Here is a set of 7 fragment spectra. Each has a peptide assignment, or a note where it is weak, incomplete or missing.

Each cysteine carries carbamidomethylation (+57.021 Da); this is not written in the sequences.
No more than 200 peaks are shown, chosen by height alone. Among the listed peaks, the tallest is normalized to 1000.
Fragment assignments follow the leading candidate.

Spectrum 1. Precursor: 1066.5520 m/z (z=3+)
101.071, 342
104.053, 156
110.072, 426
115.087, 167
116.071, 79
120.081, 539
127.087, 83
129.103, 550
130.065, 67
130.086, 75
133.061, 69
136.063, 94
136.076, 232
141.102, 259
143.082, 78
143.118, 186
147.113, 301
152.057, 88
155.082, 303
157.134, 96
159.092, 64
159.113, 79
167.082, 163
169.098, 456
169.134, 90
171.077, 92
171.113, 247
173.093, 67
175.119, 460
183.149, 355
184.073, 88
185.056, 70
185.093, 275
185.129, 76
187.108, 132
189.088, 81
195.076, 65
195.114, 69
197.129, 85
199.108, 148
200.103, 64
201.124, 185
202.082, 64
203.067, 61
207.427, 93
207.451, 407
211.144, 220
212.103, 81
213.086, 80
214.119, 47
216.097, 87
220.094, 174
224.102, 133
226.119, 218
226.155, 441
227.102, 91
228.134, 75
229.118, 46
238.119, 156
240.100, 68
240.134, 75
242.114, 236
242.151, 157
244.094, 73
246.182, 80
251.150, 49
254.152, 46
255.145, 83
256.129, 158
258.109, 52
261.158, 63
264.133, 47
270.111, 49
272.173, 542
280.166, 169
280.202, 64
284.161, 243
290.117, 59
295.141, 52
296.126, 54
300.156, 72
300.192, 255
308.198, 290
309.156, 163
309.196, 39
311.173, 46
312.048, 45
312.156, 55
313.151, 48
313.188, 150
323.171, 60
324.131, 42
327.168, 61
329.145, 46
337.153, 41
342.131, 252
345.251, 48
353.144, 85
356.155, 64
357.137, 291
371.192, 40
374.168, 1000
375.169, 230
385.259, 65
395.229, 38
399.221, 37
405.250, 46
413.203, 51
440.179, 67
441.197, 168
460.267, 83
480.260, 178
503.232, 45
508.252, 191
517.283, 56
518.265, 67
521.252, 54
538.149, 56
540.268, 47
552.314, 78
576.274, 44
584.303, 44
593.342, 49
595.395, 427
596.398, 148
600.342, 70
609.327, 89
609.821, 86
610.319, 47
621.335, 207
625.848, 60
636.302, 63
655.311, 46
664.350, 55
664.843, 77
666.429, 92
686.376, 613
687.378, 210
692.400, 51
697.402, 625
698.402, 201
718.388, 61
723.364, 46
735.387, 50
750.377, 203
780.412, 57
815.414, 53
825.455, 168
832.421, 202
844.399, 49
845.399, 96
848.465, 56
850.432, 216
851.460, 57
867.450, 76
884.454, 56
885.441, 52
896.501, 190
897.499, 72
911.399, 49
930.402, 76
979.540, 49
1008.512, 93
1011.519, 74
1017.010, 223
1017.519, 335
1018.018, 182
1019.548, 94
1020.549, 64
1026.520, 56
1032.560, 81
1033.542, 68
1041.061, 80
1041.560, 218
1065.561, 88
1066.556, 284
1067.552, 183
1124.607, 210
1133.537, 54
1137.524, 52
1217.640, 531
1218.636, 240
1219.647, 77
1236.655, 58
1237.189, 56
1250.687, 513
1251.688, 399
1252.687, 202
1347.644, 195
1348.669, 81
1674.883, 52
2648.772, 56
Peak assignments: 175.119 -> y_1 +R | 600.342 -> y_6 | 697.402 -> y_7 +P | 825.455 -> y_8 +Q | 896.501 -> y_9 +A | 1033.542 -> y_10 +H | 517.283 -> y_10++ | 1217.640 -> y_12 +PS | 609.327 -> y_12++ | 780.412 -> y_15++ +LTQ | 1674.883 -> y_16 +D | 1041.061 -> y_20++ | 189.088 -> b_2 +ST | 399.221 -> b_4 +LP | 664.350 -> y_13-H2O++ | 664.843 -> y_13-NH3++ | 1032.560 -> y_20-NH3++ | 1236.655 -> y_24-H3PO4++ | 171.077 -> b_2-H2O | 284.161 -> b_3-H2O | 1019.548 -> b_11-H3PO4 | 867.450 -> b_17-H2O++ | 1250.687 -> b_25-H3PO4++ | 1066.556 -> parent+++ | 101.071 -> imm Q | 110.072 -> imm H | 698.402 -> y_7 iso1 | 897.499 -> y_9 iso1 | 1020.549 -> b_11-H3PO4 iso1 | 1218.636 -> y_12 iso1 | 1219.647 -> y_12 iso2
Sequences that fit: {"STLPASAPKPS(ph)PPIVDLTQPSHAQPGPAISR": "70%", "STLPAS(ph)APKPSPPIVDLTQPSHAQPGPAISR": "15%", "something unlisted": "15%"}
The site of the modification is ambiguous.

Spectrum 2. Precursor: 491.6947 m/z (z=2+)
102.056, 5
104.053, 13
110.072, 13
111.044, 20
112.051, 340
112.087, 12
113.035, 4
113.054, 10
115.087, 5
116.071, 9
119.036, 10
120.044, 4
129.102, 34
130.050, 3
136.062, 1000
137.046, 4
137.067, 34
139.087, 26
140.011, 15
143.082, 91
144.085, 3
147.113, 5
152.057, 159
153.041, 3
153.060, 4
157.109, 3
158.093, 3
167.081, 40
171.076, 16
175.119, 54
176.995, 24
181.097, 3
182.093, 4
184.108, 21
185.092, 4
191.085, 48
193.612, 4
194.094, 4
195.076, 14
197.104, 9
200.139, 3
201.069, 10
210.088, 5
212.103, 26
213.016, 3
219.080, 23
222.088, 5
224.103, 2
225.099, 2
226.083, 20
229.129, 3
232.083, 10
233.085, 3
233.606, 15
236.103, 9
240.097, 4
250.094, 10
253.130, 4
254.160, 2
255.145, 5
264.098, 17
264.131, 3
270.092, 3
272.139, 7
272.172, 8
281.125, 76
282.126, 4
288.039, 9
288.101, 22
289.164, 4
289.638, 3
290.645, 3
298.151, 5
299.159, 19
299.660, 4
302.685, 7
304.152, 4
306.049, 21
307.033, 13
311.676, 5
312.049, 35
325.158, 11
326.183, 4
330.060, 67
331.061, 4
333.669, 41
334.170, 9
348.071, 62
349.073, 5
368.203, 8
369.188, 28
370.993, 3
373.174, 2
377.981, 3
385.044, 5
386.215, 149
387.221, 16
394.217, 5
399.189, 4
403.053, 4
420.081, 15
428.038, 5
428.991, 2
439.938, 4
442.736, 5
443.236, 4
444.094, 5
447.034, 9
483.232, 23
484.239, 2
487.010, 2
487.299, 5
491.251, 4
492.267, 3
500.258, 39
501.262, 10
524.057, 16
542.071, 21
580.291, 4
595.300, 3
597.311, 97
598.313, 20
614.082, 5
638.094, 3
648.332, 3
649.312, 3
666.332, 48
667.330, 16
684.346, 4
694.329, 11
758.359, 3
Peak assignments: 175.119 -> y_1 +R | 289.164 -> y_2 +N | 386.215 -> y_3 +P | 500.258 -> y_4 +N | 597.311 -> y_5 +P | 299.159 -> y_5++ | 219.080 -> b_2 +SM | 157.109 -> y_1-H2O | 158.093 -> y_1-NH3 | 272.139 -> y_2-NH3 | 368.203 -> y_3-H2O | 369.188 -> y_3-NH3 | 483.232 -> y_4-NH3 | 290.645 -> y_5-NH3++ | 666.332 -> y_6-H3PO4 | 333.669 -> y_6-H3PO4++ | 399.189 -> y_7-H3PO4++ | 201.069 -> b_2-H2O | 288.101 -> b_3-H3PO4 | 191.085 -> a_2 | 104.053 -> imm M | 112.087 -> imm R-NH3 | 299.660 -> y_5++ iso1 | 334.170 -> y_6-H3PO4++ iso1 | 387.221 -> y_3 iso1 | 484.239 -> y_4-NH3 iso1 | 501.262 -> y_4 iso1 | 598.313 -> y_5 iso1 | 667.330 -> y_6-H3PO4 iso1
Sequences that fit: {"SMS(ph)PNPNR": "99%"}

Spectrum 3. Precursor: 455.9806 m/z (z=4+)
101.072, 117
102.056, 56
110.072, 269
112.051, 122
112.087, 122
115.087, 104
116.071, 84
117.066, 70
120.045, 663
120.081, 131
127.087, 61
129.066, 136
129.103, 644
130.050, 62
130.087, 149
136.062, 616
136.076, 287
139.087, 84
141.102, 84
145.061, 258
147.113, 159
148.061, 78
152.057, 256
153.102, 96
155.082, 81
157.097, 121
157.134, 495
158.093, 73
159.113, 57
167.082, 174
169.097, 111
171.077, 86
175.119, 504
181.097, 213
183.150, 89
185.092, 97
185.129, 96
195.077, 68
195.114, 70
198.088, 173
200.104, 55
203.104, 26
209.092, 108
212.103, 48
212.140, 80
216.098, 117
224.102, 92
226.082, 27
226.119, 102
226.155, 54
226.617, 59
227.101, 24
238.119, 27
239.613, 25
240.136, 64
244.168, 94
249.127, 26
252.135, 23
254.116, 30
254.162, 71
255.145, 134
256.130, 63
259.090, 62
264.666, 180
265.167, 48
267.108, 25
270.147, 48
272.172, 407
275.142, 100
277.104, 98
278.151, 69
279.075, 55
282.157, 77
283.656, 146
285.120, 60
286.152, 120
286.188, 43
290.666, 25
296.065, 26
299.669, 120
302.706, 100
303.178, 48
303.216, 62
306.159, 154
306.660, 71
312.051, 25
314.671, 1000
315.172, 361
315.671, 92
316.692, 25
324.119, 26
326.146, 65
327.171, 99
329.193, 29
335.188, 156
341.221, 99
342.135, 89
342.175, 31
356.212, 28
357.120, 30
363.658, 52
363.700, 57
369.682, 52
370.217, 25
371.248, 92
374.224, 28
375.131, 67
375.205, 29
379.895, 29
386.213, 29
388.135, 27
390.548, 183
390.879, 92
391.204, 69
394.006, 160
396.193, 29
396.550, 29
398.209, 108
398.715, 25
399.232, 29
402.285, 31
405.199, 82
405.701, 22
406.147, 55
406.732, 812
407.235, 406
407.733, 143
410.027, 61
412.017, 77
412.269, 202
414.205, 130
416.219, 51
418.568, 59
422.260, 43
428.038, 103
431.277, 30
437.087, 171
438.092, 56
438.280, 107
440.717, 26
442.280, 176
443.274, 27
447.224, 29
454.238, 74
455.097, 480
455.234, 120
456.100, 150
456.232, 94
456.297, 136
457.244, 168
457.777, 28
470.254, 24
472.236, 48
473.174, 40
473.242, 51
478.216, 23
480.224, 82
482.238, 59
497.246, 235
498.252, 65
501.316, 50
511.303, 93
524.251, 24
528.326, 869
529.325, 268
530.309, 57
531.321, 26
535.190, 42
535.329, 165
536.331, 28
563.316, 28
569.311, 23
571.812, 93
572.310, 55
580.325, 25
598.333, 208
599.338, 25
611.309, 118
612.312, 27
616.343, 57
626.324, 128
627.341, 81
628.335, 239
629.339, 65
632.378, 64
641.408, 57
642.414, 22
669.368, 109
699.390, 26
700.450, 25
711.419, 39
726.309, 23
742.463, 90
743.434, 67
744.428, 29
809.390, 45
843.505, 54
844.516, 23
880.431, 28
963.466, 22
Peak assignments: 175.119 -> y_1 +R | 303.216 -> y_2 +K | 431.277 -> y_3 +Q | 528.326 -> y_4 +P | 264.666 -> y_4++ | 641.408 -> y_5 +I | 742.463 -> y_6 +T | 843.505 -> y_7 +T | 422.260 -> y_7++ | 457.777 -> y_8++ +A | 329.193 -> y_9+++ +A | 286.152 -> b_2 +RE | 414.205 -> b_3 +Q | 158.093 -> y_1-NH3 | 286.188 -> y_2-NH3 | 511.303 -> y_4-NH3 | 396.193 -> b_3-H2O | 497.246 -> b_4-H3PO4 | 249.127 -> b_4-H3PO4++ | 369.682 -> b_7-H3PO4++ | 809.390 -> b_8-H3PO4 | 405.199 -> b_8-H3PO4++ | 880.431 -> b_9-H3PO4 | 440.717 -> b_9-H3PO4++ | 386.213 -> a_3 | 101.072 -> imm Q | 102.056 -> imm E | 112.087 -> imm R-NH3 | 265.167 -> y_4++ iso1 | 405.701 -> b_8-H3PO4++ iso1 | 498.252 -> b_4-H3PO4 iso1 | 529.325 -> y_4 iso1 | 642.414 -> y_5 iso1 | 844.516 -> y_7 iso1
Sequences that fit: {"REQT(ph)PSGAATTIPQKR": "75%", "REQTPS(ph)GAATTIPQKR": "10%", "something unlisted": "15%"}
The site of the modification is ambiguous.

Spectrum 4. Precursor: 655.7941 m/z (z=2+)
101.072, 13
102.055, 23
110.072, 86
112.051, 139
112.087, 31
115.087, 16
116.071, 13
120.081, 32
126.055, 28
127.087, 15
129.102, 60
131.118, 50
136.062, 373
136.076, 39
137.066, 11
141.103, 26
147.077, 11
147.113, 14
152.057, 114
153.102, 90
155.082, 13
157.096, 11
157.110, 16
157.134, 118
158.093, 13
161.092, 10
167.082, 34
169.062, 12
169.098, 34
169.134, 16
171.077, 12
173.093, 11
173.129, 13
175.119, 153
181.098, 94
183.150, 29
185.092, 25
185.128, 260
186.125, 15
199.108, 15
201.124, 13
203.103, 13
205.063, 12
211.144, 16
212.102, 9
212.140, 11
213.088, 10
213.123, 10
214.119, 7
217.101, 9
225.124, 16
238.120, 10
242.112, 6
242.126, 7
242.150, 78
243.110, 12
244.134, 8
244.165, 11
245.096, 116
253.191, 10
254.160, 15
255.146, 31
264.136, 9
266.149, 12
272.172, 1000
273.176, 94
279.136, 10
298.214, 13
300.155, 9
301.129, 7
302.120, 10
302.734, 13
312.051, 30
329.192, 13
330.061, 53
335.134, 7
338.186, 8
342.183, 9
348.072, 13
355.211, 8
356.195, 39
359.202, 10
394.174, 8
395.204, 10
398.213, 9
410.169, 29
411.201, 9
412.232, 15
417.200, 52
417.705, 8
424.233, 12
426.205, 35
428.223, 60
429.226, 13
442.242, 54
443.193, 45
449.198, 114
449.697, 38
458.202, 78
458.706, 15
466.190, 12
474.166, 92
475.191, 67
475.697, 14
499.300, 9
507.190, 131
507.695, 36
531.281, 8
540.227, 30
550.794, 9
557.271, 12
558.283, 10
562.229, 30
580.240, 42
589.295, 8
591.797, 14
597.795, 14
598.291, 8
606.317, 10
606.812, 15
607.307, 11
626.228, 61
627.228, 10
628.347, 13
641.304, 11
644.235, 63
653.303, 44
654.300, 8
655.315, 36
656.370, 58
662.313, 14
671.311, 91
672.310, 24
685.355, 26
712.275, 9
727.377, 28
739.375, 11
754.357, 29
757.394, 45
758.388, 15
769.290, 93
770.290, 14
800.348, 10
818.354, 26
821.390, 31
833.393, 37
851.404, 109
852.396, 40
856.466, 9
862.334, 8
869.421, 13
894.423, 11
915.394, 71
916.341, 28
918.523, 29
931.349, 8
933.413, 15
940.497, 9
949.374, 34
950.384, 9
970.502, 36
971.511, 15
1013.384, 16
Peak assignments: 175.119 -> y_1 +R | 272.172 -> y_2 +P | 540.227 -> y_4 +ST(ph) | 712.275 -> y_6 +GD | 769.290 -> y_7 +G | 916.341 -> y_8 +M(ox) | 1013.384 -> y_9 +P | 507.190 -> y_9++ | 185.128 -> b_2 +LA | 298.214 -> b_3 +I | 157.110 -> y_1-H2O | 158.093 -> y_1-NH3 | 254.160 -> y_2-H2O | 255.146 -> y_2-NH3 | 355.211 -> y_3-H3PO4 | 442.242 -> y_4-H3PO4 | 557.271 -> y_5-H3PO4 | 671.311 -> y_7-H3PO4 | 818.354 -> y_8-H3PO4 | 915.394 -> y_9-H3PO4 | 949.374 -> y_9-CH4SO | 458.202 -> y_9-H3PO4++ | 475.191 -> y_9-CH4SO++ | 157.134 -> a_2 | 606.812 -> parent-H3PO4++ | 183.150 -> IP-CO internal | 205.063 -> M(ox)G internal | 211.144 -> IP internal | 217.101 -> PM(ox)-CO internal | 245.096 -> PM(ox) internal | 302.120 -> PM(ox)G internal | 474.166 -> PM(ox)GGD internal | 112.087 -> imm R-NH3 | 273.176 -> y_2 iso1 | 458.706 -> y_9-H3PO4++ iso1 | 475.697 -> y_9-CH4SO++ iso1 | 507.695 -> y_9++ iso1 | 672.310 -> y_7-H3PO4 iso1 | 770.290 -> y_7 iso1 | 950.384 -> y_9-CH4SO iso1
Sequences that fit: {"LAIPM(ox)GGDST(ph)PR": "70%", "LAIPM(ox)GGDS(ph)TPR": "25%"}
The site of the modification is ambiguous.

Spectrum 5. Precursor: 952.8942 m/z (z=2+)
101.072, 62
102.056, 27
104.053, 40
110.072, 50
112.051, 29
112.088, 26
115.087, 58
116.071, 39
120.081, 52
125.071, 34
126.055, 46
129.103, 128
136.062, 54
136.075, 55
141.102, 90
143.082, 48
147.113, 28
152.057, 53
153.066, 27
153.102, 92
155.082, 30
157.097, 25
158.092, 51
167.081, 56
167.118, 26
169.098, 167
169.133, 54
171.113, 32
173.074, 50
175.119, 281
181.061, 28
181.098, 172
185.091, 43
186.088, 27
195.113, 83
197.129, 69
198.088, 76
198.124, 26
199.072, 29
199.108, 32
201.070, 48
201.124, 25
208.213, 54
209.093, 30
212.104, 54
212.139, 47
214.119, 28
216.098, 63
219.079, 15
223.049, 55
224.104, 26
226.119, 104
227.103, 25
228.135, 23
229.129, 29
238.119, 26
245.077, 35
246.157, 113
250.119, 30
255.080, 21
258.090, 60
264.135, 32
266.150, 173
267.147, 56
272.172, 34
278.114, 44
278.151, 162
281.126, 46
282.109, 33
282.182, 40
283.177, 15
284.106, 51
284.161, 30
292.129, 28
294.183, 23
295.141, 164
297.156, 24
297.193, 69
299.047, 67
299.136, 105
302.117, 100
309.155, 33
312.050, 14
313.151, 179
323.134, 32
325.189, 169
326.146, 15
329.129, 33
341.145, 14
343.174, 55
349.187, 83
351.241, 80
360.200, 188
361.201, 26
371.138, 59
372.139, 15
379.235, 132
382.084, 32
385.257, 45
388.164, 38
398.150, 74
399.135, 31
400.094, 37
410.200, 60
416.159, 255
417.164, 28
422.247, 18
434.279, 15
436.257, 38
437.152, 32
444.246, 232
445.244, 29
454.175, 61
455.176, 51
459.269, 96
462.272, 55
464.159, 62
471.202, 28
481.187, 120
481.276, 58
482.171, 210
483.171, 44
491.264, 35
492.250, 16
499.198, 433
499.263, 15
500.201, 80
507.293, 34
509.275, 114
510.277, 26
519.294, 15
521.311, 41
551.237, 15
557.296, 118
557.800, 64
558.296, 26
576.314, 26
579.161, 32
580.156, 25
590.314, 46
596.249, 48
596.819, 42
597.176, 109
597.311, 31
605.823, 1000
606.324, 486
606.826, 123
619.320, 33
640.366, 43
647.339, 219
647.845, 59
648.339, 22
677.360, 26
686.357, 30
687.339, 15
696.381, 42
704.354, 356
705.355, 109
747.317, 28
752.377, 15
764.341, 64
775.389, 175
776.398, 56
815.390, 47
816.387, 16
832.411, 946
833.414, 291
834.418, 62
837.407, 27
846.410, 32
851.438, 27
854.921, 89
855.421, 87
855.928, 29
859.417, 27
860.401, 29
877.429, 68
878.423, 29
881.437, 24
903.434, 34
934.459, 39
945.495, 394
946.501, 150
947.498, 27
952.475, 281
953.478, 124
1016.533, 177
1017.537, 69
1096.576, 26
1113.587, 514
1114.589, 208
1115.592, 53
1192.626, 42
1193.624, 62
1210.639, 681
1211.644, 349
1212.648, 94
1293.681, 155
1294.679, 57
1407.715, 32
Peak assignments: 175.119 -> y_1 +R | 246.157 -> y_2 +A | 360.200 -> y_3 +N | 459.269 -> y_4 +V | 590.314 -> y_5 +M | 704.354 -> y_7 +GG | 775.389 -> y_8 +A | 832.411 -> y_9 +G | 945.495 -> y_10 +L | 1016.533 -> y_11 +A | 1113.587 -> y_12 +P | 557.296 -> y_12++ | 1210.639 -> y_13 +P | 605.823 -> y_13++ | 299.047 -> b_2 +S(ph)M | 400.094 -> b_3 +T | 158.092 -> y_1-NH3 | 229.129 -> y_2-NH3 | 343.174 -> y_3-NH3 | 815.390 -> y_9-NH3 | 597.311 -> y_13-NH3++ | 1293.681 -> y_14-H3PO4 | 1407.715 -> y_15-H3PO4 | 201.070 -> b_2-H3PO4 | 302.117 -> b_3-H3PO4 | 382.084 -> b_3-H2O | 416.159 -> b_4-H3PO4 | 597.176 -> b_5-H3PO4 | 141.102 -> PA-CO internal | 167.118 -> PP-CO internal | 169.098 -> PA internal | 171.113 -> LG internal | 186.088 -> NA internal | 195.113 -> PP internal | 198.088 -> TN-H2O internal | 214.119 -> VN internal | 216.098 -> TN internal | 266.150 -> PPA internal | 282.182 -> PAL internal | 379.235 -> PPAL internal | 436.257 -> PPALG internal | 507.293 -> PPALGA internal | 104.053 -> imm M | 112.088 -> imm R-NH3 | 361.201 -> y_3 iso1 | 417.164 -> b_4-H3PO4 iso1 | 557.800 -> y_12++ iso1 | 606.324 -> y_13++ iso1 | 606.826 -> y_13++ iso2 | 705.355 -> y_7 iso1 | 776.398 -> y_8 iso1 | 816.387 -> y_9-NH3 iso1 | 833.414 -> y_9 iso1 | 834.418 -> y_9 iso2 | 946.501 -> y_10 iso1 | 947.498 -> y_10 iso2 | 1017.537 -> y_11 iso1 | 1114.589 -> y_12 iso1 | 1115.592 -> y_12 iso2 | 1211.644 -> y_13 iso1 | 1212.648 -> y_13 iso2 | 1294.679 -> y_14-H3PO4 iso1
Sequences that fit: {"S(ph)MTNT(ph)PPALGAGGMVNAR": "85%", "SMT(ph)NT(ph)PPALGAGGMVNAR": "15%"}
The site of the modification is ambiguous.

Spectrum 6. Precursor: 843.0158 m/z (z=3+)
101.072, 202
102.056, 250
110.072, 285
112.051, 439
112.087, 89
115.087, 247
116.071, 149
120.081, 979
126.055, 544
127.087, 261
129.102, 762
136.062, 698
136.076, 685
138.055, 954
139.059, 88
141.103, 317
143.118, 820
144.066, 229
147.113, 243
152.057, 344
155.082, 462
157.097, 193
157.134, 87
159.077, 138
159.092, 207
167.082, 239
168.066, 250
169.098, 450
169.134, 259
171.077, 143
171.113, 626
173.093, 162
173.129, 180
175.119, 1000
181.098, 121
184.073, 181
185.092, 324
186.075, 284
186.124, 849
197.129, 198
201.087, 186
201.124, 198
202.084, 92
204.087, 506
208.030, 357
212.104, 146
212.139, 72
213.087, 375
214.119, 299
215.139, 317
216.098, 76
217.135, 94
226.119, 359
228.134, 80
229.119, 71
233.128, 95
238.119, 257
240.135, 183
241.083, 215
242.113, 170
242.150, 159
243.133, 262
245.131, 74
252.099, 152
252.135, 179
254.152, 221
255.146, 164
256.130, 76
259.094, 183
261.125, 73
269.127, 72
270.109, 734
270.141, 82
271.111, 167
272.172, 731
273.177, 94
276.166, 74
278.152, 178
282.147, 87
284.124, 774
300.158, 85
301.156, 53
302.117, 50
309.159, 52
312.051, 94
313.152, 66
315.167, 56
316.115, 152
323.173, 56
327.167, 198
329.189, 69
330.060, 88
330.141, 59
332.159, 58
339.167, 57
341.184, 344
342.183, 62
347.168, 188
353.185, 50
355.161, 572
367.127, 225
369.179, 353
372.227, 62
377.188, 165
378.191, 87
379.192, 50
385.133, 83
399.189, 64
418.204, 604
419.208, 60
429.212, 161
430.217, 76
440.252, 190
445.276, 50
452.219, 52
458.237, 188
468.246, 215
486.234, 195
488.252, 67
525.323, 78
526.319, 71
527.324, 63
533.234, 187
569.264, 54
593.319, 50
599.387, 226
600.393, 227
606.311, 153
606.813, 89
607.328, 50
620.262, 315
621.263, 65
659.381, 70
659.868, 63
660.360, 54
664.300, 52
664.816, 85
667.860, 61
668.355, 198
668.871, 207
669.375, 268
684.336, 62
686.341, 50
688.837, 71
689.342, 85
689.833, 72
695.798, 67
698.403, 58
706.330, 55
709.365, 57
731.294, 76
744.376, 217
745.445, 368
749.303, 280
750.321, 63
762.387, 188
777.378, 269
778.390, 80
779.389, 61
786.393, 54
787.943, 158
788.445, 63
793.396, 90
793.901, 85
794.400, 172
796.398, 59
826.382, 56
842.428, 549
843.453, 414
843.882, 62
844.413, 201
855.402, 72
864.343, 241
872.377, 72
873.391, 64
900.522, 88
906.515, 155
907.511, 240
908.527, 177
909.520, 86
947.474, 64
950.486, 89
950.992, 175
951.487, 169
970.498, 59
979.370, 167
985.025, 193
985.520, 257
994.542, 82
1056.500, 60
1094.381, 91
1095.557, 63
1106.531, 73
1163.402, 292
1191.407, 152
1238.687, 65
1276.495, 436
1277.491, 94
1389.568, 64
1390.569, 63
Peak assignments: 175.119 -> y_1 +R | 347.168 -> y_3 +GD | 418.204 -> y_4 +A | 533.234 -> y_5 +D | 620.262 -> y_6 +S | 749.303 -> y_7 +E | 864.343 -> y_8 +D | 979.370 -> y_9 +D | 1094.381 -> y_10 +D | 171.113 -> b_2 +AV | 300.158 -> b_3 +E | 686.341 -> b_7 | 330.141 -> y_3-NH3 | 302.117 -> y_6-NH3++ | 731.294 -> y_7-H2O | 1163.402 -> y_11-H3PO4 | 1276.495 -> y_12-H3PO4 | 1389.568 -> y_13-H3PO4 | 872.377 -> y_17-H3PO4++ | 282.147 -> b_3-H2O | 143.118 -> a_2 | 102.056 -> imm E | 112.087 -> imm R-NH3 | 419.208 -> y_4 iso1 | 621.263 -> y_6 iso1 | 1277.491 -> y_12-H3PO4 iso1 | 1390.569 -> y_13-H3PO4 iso1
Sequences that fit: {"AVEEGSLPADALLS(ph)DDDESDAGDR": "85%", "something unlisted": "15%"}

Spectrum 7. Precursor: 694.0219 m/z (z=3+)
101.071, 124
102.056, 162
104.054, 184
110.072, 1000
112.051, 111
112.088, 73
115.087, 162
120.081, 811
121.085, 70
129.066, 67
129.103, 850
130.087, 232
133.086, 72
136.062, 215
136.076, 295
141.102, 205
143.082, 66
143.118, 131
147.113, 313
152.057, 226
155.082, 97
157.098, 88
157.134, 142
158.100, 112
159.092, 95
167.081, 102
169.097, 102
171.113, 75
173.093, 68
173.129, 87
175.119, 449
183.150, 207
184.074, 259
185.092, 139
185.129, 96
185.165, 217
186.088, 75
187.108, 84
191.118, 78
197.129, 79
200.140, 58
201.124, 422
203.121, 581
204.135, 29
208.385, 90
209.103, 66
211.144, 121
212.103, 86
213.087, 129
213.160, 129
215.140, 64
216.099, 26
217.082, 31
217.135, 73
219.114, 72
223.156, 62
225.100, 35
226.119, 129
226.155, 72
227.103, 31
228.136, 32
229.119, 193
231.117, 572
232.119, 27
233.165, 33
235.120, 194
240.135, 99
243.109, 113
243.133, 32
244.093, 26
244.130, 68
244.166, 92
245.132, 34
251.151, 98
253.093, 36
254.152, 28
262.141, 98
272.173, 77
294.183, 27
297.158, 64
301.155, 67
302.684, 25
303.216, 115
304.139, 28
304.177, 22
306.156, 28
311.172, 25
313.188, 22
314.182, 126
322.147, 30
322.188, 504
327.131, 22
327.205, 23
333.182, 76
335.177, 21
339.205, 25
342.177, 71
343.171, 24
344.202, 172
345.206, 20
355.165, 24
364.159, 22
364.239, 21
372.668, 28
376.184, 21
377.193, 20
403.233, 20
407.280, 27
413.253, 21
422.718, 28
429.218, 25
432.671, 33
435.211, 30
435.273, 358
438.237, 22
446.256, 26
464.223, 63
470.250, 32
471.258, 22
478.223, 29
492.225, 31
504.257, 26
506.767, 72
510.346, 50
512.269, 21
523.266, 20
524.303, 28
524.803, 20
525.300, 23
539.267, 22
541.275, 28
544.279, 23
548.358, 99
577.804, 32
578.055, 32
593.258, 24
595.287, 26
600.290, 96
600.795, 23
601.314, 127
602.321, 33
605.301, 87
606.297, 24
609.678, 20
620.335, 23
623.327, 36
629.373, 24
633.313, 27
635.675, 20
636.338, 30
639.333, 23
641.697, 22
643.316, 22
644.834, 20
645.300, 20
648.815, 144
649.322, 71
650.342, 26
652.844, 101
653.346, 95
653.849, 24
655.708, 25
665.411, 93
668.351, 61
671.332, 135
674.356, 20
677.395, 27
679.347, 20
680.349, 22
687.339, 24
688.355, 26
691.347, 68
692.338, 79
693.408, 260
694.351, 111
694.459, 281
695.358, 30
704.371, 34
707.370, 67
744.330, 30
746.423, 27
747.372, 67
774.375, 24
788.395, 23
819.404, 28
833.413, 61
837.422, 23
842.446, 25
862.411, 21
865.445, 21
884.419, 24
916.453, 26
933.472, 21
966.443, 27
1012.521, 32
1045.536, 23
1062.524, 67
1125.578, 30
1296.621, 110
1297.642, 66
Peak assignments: 147.113 -> y_1 +K | 262.141 -> y_2 +D | 333.182 -> y_3 +A | 464.223 -> y_4 +M | 593.258 -> y_5 +E | 692.338 -> y_6 +V | 933.472 -> y_8 +QL | 1062.524 -> y_9 +E | 600.290 -> y_10++ +H | 1296.621 -> y_11 +P | 648.815 -> y_11++ | 819.404 -> y_16++ | 650.342 -> y_19+++ +VLV | 231.117 -> b_2 +MV | 344.202 -> b_3 +L | 129.103 -> y_1-H2O | 130.087 -> y_1-NH3 | 244.130 -> y_2-H2O | 788.395 -> y_7-NH3 | 916.453 -> y_8-NH3 | 865.445 -> b_17-H2O++ | 203.121 -> a_2 | 688.355 -> parent-NH3+++ | 186.088 -> GAG internal | 228.136 -> VGA internal | 243.109 -> GAGG internal | 254.152 -> GVP internal | 311.172 -> GGVP internal | 492.225 -> PHEQ internal | 704.371 -> PHEQLV internal | 101.071 -> imm Q | 102.056 -> imm E | 104.054 -> imm M | 110.072 -> imm H | 232.119 -> b_2 iso1 | 345.206 -> b_3 iso1 | 600.795 -> y_10++ iso1 | 649.322 -> y_11++ iso1
Sequences that fit: {"MVLVGAGGVPHEQLVEMADK": "99%"}

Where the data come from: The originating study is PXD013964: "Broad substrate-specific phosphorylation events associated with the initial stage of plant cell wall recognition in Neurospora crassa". Species of origin: Neurospora crassa. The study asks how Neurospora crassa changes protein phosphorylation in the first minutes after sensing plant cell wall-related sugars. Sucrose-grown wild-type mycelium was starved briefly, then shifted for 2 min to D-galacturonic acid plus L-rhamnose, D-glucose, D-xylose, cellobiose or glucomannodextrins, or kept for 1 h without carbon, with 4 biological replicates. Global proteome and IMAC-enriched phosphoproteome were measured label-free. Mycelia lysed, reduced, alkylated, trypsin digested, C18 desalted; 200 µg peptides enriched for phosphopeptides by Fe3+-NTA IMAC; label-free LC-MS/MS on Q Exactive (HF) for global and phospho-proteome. Protein digestion was performed with trypsin.